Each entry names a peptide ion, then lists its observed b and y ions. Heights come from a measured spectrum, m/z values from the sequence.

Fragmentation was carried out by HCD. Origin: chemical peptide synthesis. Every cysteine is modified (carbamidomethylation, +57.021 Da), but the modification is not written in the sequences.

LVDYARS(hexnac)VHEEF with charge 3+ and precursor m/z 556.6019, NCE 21
[166.086]=2 "y1"
[213.160]=20 "b2"
[328.187]=2 "b3"
[589.278]=2 "y8^2+"
[670.810]=4 "y9^2+"
[728.323]=100 "y10^2+"
[751.860]=3 "b11^2+"
[777.857]=18 "y11^2+"

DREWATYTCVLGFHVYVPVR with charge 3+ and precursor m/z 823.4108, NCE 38
[175.119]=78 "y1"
[371.240]=57 "y3"
[401.178]=4 "b3"
[435.253]=20 "y7^2+"
[470.309]=15 "y4"
[512.230]=14 "b8^2+"
[587.257]=6 "b4"
[593.840]=5 "y10^2+"
[633.372]=100 "y5"
[658.294]=19 "b5"
[732.440]=83 "y6"
[759.342]=38 "b6"
[869.499]=48 "y7"
[922.405]=18 "b7"
[1016.568]=21 "y8"
[1023.453]=18 "b8"
[1049.496]=6 "b17^2+"
[1073.589]=68 "y9"
[1183.484]=31 "b9"
[1186.673]=30 "y10"
[1282.552]=16 "b10"
[1285.742]=6 "y11"
[1452.658]=18 "b12"
[1599.726]=6 "b13"

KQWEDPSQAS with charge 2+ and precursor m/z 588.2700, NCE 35
[106.050]=31 "y1"
[177.087]=47 "y2"
[257.161]=12 "b2"
[305.146]=6 "y3"
[344.158]=7 "b5^2+"
[392.178]=2 "y4"
[392.685]=14 "b6^2+"
[436.201]=9 "b7^2+"
[443.240]=14 "b3"
[489.230]=10 "y5"
[500.230]=3 "b8^2+"
[535.749]=5 "b9^2+"
[572.283]=21 "b4"
[604.257]=2 "y6"
[687.310]=100 "b5"
[784.362]=4 "b6"
[871.394]=24 "b7"
[999.453]=19 "b8"

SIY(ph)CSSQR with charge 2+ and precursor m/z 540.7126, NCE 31
[175.119]=9 "y1"
[201.123]=18 "b2"
[303.178]=2 "y2"
[390.210]=6 "y3"
[440.655]=2 "y6^2+"
[444.153]=10 "b3"
[477.242]=13 "y4"
[497.197]=8 "y7^2+"
[637.272]=26 "y5"
[880.302]=100 "y6"
[906.306]=2 "b7"

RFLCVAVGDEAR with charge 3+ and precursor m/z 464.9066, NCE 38
[175.119]=29 "y1"
[246.156]=43 "y2"
[289.149]=8 "b4^2+"
[304.177]=13 "b2"
[375.199]=46 "y3"
[417.261]=41 "b3"
[490.226]=10 "y4"
[547.247]=100 "y5"
[577.292]=79 "b4"
[646.315]=59 "y6"
[676.360]=45 "b5"
[717.353]=30 "y7"
[747.397]=35 "b6"
[816.421]=3 "y8"

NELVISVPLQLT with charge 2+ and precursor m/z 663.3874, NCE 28
[120.066]=5 "y1"
[233.150]=22 "y2"
[244.093]=29 "b2"
[357.177]=59 "b3"
[361.208]=10 "y3"
[456.245]=56 "b4"
[569.329]=17 "b5"
[571.345]=100 "y5"
[656.361]=8 "b6"
[670.413]=8 "y6"
[755.430]=8 "b7"
[757.445]=5 "y7"
[870.529]=6 "y8"
[1093.625]=5 "b10"

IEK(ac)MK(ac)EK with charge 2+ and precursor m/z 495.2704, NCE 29
[147.113]=7 "y1"
[243.134]=27 "b2"
[276.155]=9 "y2"
[374.207]=13 "y5^2+"
[413.239]=14 "b3"
[438.728]=5 "y6^2+"
[446.261]=29 "y3"
[577.301]=48 "y4"
[747.407]=100 "y5"
[876.450]=81 "y6"

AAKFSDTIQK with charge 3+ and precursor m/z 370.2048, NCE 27
[143.081]=30 "b2"
[147.113]=36 "y1"
[194.631]=7 "y3^2+"
[245.155]=11 "y4^2+"
[271.176]=7 "b3"
[275.171]=56 "y2"
[310.656]=7 "b6^2+"
[361.179]=6 "b7^2+"
[388.255]=64 "y3"
[418.245]=16 "b4"
[483.766]=54 "y8^2+"
[489.303]=62 "y4"
[505.277]=13 "b5"
[519.285]=49 "y9^2+"
[604.330]=24 "y5"
[620.304]=39 "b6"
[691.362]=41 "y6"
[721.352]=24 "b7"
[838.430]=100 "y7"